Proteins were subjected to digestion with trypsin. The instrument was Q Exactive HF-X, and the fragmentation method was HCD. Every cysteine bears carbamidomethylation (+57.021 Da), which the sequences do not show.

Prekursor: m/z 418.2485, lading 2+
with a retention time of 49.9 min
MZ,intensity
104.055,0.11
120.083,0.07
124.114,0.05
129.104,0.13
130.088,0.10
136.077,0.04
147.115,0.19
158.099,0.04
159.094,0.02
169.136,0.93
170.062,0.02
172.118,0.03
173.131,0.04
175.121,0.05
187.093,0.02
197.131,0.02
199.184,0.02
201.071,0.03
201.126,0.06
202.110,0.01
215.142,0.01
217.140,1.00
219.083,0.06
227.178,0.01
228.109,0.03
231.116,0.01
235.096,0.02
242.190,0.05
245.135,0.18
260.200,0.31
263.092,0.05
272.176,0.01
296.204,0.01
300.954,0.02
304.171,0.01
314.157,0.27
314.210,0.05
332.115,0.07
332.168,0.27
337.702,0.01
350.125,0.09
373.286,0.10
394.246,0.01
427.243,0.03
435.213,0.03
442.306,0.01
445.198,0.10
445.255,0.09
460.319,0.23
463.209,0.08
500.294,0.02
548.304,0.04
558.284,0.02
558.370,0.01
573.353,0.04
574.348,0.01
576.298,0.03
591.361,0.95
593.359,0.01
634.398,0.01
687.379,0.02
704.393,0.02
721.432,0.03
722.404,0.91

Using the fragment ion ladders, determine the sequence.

The precursor at m/z 418.2485, charge 2+, has a neutral mass of 834.482 Da.

Series: y; read from: C-terminus; start: water plus a proton (19.018):
y1 147.115: +128.097 = K
y2 260.200: +113.085 = L/I
y3 373.286: +113.086 = L/I
y4 460.319: +87.033 = S
y5 591.361: +131.042 = M
y6 722.404: +131.043 = M
What remains between the final y ion and the whole peptide (MH+)? 113.09 = L/I

b series (read from the N-terminus; start 1.007, a proton):
b2 245.135: +244.128 = a gap (could be F + P, or L/I + M, in either order)
b4 463.209: +218.074 = a gap (could be A + M(+15.99), or M + S, in either order)
b5 576.298: +113.089 = L/I
Mass difference, last b ion to MH+ minus H2O: 241.18 = a gap (could be K + L/I, in either order)

We match the spectrum to IMMSLLK, calculated mass 834.471 Da. The ladders do not distinguish L from I.

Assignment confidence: 0.99
Labelled peaks:
104.055	immonium M
129.104	y(1)-H2O
130.088	y(1)-NH3
147.115	y(1)
173.131	int SL-CO
199.184	int LL-CO
201.071	int MS-H2O
201.126	int SL
217.140	a(2)
219.083	int MS
227.178	int LL
235.096	int MM-CO
242.190	y(2)-H2O
245.135	b(2)
260.200	y(2)
263.092	int MM
314.157	int MSL-H2O
314.210	int SLL
332.115	int MMS-H2O
332.168	int MSL
350.125	int MMS
373.286	y(3)
435.213	a(4)
442.306	y(4)-H2O
445.198	b(4)-H2O
445.255	int MSLL
460.319	y(4)
463.209	b(4)
548.304	a(5)
558.284	b(5)-H2O
573.353	y(5)-H2O
576.298	b(5)
591.361	y(5)
704.393	y(6)-H2O
722.404	y(6)